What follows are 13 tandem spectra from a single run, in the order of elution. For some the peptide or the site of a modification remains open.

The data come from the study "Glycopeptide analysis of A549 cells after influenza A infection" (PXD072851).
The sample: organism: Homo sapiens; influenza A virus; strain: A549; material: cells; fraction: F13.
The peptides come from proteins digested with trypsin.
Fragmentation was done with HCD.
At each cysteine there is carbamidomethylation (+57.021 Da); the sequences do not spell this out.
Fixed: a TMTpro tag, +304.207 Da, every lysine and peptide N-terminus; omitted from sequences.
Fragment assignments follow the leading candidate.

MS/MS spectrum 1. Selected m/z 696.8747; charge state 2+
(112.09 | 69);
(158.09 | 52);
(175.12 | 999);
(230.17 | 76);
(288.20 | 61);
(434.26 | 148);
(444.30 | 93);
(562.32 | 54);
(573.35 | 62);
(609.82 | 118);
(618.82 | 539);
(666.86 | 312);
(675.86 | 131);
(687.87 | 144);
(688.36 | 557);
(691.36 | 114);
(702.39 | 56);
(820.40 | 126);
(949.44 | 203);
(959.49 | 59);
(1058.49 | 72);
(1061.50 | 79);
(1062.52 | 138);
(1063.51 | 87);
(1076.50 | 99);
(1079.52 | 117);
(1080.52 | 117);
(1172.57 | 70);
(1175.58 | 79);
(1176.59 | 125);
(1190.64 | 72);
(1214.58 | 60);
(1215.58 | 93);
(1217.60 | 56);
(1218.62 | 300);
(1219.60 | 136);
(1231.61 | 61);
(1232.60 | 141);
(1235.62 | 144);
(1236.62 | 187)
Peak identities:
175.12: y1 +R
444.30: y3 +LR
573.35: y4 +E
702.39: y5 +E
959.49: y7 +QE
434.26: b1 +E
562.32: b2 +Q
691.36: b3 +E
820.40: b4 +E
949.44: b5 +E
1218.62: b7 +LR
609.82: b7^2+
158.09: y1-17
1190.64: a7
687.87: precursor-18^2+
688.36: precursor-17^2+
112.09: imm R-17
Candidate sequences: {"EQEEELRR": 0.99}
Modifications: only the fixed ones | Explained intensity: 52% | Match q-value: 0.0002

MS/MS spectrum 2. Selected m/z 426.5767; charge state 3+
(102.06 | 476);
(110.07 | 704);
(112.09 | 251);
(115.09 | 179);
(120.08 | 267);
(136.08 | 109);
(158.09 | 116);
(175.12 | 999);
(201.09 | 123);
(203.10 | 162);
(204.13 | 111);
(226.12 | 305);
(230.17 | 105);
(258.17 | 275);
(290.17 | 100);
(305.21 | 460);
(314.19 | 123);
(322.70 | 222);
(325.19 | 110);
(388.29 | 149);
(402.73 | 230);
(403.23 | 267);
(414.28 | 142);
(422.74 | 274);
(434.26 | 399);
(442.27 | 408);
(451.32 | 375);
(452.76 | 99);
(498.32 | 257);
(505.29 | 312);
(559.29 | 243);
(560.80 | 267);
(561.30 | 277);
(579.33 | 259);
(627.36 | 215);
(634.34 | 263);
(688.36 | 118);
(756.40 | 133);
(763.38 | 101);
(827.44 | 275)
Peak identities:
175.12: y1 +R
258.17: y4^2+ +ALR
322.70: y5^2+ +E
422.74: y7^2+ +AE
434.26: b1 +E
505.29: b2 +A
634.34: b3 +E
763.38: b4 +E
158.09: y1-17
314.19: y2-17
498.32: y4-17
627.36: y5-17
756.40: y6-17
827.44: y7-17
102.06: imm E
112.09: imm R-17
305.21: cleaved tag
Candidate sequences: {"EAEEALRR": 0.99}
Modifications: only the fixed ones | Explained intensity: 50% | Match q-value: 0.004

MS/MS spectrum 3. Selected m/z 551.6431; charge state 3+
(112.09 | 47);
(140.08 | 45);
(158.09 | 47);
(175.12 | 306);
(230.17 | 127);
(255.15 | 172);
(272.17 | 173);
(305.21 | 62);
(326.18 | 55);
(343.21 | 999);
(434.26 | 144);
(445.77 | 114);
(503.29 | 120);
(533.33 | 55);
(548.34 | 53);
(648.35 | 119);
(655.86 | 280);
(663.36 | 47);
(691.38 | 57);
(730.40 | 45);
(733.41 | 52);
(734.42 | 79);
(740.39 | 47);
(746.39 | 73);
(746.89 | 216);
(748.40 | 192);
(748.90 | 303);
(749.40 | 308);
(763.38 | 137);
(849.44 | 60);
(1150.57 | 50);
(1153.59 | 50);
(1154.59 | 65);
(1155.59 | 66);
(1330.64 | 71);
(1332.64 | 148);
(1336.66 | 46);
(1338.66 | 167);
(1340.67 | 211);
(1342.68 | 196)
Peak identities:
175.12: y1 +R
272.17: y2 +P
343.21: y3 +A
445.77: y5^2+ +KD
503.29: y6^2+ +D
434.26: b1 +E
533.33: b2 +V
648.35: b3 +D
763.38: b4 +D
655.86: b6^2+ +KD
691.38: b7^2+ +A
158.09: y1-17
255.15: y2-17
326.18: y3-17
548.34: DK internal
663.36: DDK internal
112.09: imm R-17
305.21: cleaved tag
Candidate sequences: {"EVDDKDAPR": 0.99}
Modifications: only the fixed ones | Explained intensity: 53% | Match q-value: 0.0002

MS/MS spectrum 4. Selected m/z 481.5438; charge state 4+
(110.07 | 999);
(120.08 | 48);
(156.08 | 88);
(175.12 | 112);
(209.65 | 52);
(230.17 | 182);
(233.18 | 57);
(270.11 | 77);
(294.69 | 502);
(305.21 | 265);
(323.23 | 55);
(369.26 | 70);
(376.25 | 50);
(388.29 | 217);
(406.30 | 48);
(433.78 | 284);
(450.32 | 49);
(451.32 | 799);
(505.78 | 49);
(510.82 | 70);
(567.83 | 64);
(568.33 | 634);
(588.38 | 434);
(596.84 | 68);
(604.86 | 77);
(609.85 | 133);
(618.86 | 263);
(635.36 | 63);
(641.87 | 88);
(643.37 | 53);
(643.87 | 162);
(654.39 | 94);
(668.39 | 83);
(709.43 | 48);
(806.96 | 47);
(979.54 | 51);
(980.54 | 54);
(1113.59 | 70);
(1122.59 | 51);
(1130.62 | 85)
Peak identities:
451.32: y1 +K
588.38: y2 +H
294.69: y2^2+
369.26: b1^2+ +K
433.78: b2^2+ +E
510.82: b4^2+ +PG
568.33: b5^2+ +D
618.86: b6^2+ +T
668.39: b7^2+ +V
609.85: b6-18^2+
270.11: PGD internal
110.07: imm H
305.21: cleaved tag
Candidate sequences: {"KEPGDTVHK": 0.99}
Modifications: only the fixed ones | Explained intensity: 69% | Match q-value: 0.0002

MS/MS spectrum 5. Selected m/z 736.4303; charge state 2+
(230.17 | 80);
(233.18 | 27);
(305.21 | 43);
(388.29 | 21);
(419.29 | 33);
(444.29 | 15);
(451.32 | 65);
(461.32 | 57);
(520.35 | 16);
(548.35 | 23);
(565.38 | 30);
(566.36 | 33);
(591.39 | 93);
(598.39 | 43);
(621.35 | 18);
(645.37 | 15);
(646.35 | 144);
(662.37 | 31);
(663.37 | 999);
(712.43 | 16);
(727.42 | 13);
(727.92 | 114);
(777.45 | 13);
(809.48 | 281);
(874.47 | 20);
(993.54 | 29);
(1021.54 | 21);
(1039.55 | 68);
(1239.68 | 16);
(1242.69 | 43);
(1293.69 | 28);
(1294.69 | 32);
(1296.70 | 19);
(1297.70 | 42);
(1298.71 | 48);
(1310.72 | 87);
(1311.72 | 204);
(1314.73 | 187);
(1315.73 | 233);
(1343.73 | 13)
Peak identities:
451.32: y1 +K
598.39: y2 +F
712.43: y3 +N
809.48: y4 +P
461.32: b1 +R
548.35: b2 +S
663.37: b3 +D
874.47: b5 +PN
1021.54: b6 +F
645.37: b3-18
646.35: b3-17
520.35: a2
993.54: a6
727.42: precursor-18^2+
727.92: precursor-17^2+
305.21: cleaved tag
Candidate sequences: {"RSDPNFK": 0.99}
Modifications: only the fixed ones | Explained intensity: 57% | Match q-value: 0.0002

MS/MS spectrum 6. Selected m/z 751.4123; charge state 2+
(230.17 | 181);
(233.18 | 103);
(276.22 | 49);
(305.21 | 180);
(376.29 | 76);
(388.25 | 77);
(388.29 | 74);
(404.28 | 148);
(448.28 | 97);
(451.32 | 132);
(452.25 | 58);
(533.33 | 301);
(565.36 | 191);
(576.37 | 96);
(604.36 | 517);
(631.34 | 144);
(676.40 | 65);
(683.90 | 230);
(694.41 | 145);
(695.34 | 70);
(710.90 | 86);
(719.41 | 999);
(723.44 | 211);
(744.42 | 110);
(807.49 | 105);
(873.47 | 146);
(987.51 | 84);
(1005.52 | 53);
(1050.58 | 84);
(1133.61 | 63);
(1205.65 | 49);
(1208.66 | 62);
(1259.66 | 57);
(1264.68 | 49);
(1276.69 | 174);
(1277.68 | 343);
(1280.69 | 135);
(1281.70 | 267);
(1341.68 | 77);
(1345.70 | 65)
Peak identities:
451.32: y1 +K
565.36: y2 +N
694.41: y3 +E
807.49: y4 +L
1050.58: y6 +NE
452.25: b1 +M[Oxidation]
695.34: b3 +NE
676.40: y3-18
631.34: b3-64
744.42: b4-64
873.47: b5-64
987.51: b6-64
719.41: precursor-64^2+
305.21: cleaved tag
Candidate sequences: {"M[Oxidation]NELENK": 0.90}
Modifications: oxidation on M1 | Explained intensity: 41% | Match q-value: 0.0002

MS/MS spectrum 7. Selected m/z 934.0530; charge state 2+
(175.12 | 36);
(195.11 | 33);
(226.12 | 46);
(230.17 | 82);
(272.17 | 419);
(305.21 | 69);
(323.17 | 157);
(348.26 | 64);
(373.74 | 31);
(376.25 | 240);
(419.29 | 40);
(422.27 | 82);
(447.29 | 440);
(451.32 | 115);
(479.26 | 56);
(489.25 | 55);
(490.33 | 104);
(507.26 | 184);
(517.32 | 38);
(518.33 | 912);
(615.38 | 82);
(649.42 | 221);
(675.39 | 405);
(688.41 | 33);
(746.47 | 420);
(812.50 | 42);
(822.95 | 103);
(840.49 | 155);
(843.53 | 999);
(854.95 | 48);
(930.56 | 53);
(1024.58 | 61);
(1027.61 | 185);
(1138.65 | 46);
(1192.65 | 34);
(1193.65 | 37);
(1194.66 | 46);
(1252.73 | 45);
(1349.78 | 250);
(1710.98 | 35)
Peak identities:
451.32: y1 +K
649.42: y3 +PT
746.47: y4 +P
843.53: y5 +P
930.56: y6 +S
1027.61: y7 +P
1252.73: y9 +PQ
1349.78: y10 +P
675.39: y10^2+
376.25: b1 +A
447.29: b2 +A
518.33: b3 +A
615.38: b4 +P
840.49: b6 +PQ
1024.58: b8 +PS
1138.65: y8-17
348.26: a1
419.29: a2
490.33: a3
812.50: a6
195.11: PP internal
226.12: PQ internal
323.17: PPQ internal
507.26: PPQPS internal
305.21: cleaved tag
Candidate sequences: {"AAAPPQPSPPPTK": 0.99}
Modifications: only the fixed ones | Explained intensity: 83% | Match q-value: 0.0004

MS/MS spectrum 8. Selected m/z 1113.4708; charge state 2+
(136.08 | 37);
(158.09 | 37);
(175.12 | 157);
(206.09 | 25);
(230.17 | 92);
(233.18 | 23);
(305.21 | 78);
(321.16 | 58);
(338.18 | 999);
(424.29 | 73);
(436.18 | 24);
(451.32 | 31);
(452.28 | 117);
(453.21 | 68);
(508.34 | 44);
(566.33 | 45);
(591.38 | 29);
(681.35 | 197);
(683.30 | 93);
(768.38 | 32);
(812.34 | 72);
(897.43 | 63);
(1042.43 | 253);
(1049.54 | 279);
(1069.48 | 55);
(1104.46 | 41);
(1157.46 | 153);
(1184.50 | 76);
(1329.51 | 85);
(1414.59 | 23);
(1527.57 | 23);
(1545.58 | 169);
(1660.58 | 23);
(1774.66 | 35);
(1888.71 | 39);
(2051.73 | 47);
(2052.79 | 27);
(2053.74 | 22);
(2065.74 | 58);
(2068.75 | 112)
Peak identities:
175.12: y1 +R
338.18: y2 +Y
453.21: y3 +D
683.30: y5 +TE
812.34: y6 +E
1042.43: y8 +TE
1157.46: y9 +D
1329.51: y11 +GD
1545.58: y13 +SE
1774.66: y15 +ND
452.28: b1 +F
566.33: b2 +N
681.35: b3 +D
768.38: b4 +S
897.43: b5 +E
1069.48: b7 +GD
1184.50: b8 +D
1414.59: b10 +TE
158.09: y1-17
321.16: y2-17
436.18: y3-17
1527.57: y13-18
424.29: a1
1104.46: precursor-18^2+
136.08: imm Y
305.21: cleaved tag
Candidate sequences: {"FNDSEGDDTEETEDYR": 0.99}
Modifications: only the fixed ones | Explained intensity: 78% | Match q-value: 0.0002

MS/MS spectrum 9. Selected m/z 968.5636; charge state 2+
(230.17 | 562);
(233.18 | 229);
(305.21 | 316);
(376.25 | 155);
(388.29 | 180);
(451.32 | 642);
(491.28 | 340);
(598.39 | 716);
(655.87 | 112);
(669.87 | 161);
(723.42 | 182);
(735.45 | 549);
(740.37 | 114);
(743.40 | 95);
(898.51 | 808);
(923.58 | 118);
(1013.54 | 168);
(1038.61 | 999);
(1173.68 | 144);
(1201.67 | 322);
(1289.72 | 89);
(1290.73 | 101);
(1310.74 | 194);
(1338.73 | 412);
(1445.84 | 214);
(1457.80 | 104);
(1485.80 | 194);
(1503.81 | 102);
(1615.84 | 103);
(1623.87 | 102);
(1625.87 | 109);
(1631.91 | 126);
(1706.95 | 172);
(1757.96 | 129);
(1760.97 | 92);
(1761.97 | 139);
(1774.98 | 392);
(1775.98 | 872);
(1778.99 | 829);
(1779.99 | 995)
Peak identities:
451.32: y1 +K
598.39: y2 +F
735.45: y3 +H
898.51: y4 +Y
1013.54: y5 +D
1445.84: y6 +K
723.42: y6^2+
376.25: b1 +A
491.28: b2 +D
923.58: b3 +K
1038.61: b4 +D
1201.67: b5 +Y
1338.73: b6 +H
669.87: b6^2+
1485.80: b7 +F
743.40: b7^2+
1173.68: a5
1310.74: a6
1457.80: a7
305.21: cleaved tag
Candidate sequences: {"ADKDYHFK": 0.99}
Modifications: only the fixed ones | Explained intensity: 55% | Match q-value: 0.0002

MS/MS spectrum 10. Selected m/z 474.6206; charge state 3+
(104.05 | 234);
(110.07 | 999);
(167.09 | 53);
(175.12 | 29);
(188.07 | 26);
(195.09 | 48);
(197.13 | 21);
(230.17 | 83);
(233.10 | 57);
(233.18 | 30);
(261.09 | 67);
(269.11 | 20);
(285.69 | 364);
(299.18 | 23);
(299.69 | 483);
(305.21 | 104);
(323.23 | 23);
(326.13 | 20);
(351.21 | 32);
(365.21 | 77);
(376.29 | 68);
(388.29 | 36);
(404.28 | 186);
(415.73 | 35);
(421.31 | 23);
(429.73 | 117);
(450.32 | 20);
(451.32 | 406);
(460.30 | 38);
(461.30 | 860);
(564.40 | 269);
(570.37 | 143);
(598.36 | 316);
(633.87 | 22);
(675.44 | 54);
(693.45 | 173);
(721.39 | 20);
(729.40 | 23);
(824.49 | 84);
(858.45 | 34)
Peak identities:
451.32: y1 +K
564.40: y2 +L
693.45: y3 +E
824.49: y4 +M
404.28: b1 +V
461.30: b2 +G
598.36: b3 +H
299.69: b3^2+
729.40: b4 +M
365.21: b4^2+
858.45: b5 +E
429.73: b5^2+
675.44: y3-18
376.29: a1
570.37: a3
167.09: GH-28 internal
195.09: GH internal
233.10: ME-28 internal
261.09: ME internal
269.11: HM internal
326.13: GHM internal
104.05: imm M
110.07: imm H
305.21: cleaved tag
Candidate sequences: {"VGHMELK": 0.99}
Modifications: only the fixed ones | Explained intensity: 86% | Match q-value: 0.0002

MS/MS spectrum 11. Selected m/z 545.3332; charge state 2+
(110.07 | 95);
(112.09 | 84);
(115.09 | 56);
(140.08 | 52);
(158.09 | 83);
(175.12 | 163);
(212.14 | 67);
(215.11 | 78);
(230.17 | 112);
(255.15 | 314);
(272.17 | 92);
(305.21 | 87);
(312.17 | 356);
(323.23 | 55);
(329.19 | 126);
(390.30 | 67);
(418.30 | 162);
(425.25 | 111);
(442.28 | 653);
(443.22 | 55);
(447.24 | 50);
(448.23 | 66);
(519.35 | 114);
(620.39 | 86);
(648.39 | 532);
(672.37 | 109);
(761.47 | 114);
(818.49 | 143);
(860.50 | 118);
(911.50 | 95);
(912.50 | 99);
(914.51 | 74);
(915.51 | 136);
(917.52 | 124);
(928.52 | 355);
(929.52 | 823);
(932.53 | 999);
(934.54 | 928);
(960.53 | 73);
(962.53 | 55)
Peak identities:
175.12: y1 +R
272.17: y2 +P
329.19: y3 +G
442.28: y4 +I
672.37: y6 +TE
418.30: b1 +L
519.35: b2 +T
648.39: b3 +E
761.47: b4 +I
818.49: b5 +G
158.09: y1-17
255.15: y2-17
312.17: y3-17
425.25: y4-17
390.30: a1
620.39: a3
112.09: imm R-17
305.21: cleaved tag
Candidate sequences: {"LTEIGPR": 0.99}
Modifications: only the fixed ones | Explained intensity: 43% | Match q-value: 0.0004

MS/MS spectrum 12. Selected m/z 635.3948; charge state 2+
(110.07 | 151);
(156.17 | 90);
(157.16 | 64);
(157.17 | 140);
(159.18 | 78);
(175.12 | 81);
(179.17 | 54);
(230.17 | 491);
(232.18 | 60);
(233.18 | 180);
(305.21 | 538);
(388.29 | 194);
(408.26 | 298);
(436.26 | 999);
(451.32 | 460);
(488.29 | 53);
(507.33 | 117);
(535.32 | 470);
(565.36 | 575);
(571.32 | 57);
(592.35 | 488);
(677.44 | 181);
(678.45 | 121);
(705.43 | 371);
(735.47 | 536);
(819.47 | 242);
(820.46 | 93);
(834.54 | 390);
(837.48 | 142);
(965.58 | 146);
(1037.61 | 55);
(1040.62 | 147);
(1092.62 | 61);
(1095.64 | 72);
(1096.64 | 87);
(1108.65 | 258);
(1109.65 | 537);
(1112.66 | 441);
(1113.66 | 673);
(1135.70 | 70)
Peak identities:
451.32: y1 +K
565.36: y3 +GG
678.45: y4 +I
735.47: y5 +G
834.54: y6 +V
436.26: b1 +M
535.32: b2 +V
592.35: b3 +G
705.43: b4 +I
819.47: b6 +GG
408.26: a1
507.33: a2
677.44: a4
305.21: cleaved tag
Candidate sequences: {"MVGIGGK": 0.60, "MVGGIGK": 0.15}
These differ by one swap of neighbours.

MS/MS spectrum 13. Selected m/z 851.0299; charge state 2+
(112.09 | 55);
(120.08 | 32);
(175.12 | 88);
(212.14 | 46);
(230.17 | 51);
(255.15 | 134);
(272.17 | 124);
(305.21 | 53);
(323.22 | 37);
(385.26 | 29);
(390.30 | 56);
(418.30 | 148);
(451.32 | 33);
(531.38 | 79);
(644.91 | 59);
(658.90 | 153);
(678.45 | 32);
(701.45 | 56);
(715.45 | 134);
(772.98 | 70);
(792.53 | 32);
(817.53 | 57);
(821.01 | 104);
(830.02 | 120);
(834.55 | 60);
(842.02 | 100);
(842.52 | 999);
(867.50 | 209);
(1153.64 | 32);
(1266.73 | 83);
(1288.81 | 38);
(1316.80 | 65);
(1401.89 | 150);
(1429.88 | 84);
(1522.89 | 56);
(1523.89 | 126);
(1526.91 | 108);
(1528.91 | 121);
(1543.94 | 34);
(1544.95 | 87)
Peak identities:
175.12: y1 +R
272.17: y2 +P
385.26: y3 +L
867.50: y8
418.30: b1 +I
531.38: b2 +L
678.45: b3 +F
834.55: b4 +R
1316.80: b9
658.90: b9^2+
1429.88: b10 +L
715.45: b10^2+
255.15: y2-17
1153.64: y10-17
1266.73: y11-17
817.53: b4-17
390.30: a1
1288.81: a9
1401.89: a10
842.02: precursor-18^2+
842.52: precursor-17^2+
112.09: imm R-17
120.08: imm F
305.21: cleaved tag
Candidate sequences: {"ILFRPVASQLPR": 0.99}
Modifications: only the fixed ones | Explained intensity: 72% | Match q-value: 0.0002